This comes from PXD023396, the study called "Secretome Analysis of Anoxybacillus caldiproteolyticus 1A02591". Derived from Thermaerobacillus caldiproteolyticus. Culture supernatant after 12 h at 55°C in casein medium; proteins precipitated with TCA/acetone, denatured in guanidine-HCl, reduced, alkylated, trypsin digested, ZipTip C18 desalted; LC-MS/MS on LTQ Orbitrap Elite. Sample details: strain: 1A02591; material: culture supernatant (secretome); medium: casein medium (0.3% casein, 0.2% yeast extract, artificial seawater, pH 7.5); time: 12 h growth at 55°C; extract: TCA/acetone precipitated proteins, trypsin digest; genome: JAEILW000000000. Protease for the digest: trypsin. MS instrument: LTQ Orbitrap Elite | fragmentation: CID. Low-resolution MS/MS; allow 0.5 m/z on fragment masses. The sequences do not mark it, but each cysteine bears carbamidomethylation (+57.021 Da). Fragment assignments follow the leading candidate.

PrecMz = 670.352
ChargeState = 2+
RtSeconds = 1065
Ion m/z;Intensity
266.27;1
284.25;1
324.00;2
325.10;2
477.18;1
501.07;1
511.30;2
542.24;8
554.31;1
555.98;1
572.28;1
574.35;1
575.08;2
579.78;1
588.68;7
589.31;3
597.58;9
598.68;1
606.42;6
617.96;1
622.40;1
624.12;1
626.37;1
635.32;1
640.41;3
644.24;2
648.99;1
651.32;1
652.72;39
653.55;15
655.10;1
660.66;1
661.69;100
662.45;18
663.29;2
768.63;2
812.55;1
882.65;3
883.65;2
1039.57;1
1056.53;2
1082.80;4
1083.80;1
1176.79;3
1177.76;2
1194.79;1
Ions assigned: y4+ = 511.30, y9++ = 542.24, b10++ or y10-H2O++ = 597.58, y10++ = 606.42, y5+ = 640.41, precursor-H2O++ = 661.69, y6+ = 768.63, y7+ = 882.65, y7+ 13C = 883.65, y9+ = 1082.80, y9+ 13C = 1083.80, b10-NH3+ = 1176.79, b10-NH3+ 13C = 1177.76
Putative IDs: {"QETVNKENLHK": "very high"}
Modified residues: none
Elemental formula: C56H94N18O20
Calculated mass: 1338.6892 Da
Matched intensity: 55%
Bond coverage: 6 of 10
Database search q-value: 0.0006
From protein: Biotin carboxyl carrier protein of acetyl-CoA carboxylase (HNR31_000173, A0A7V9Z3N1)
Position in protein: 84-94
Taxon: Thermaerobacillus caldiproteolyticus
Residues whose order the peaks leave open: T3-V4, N8-K11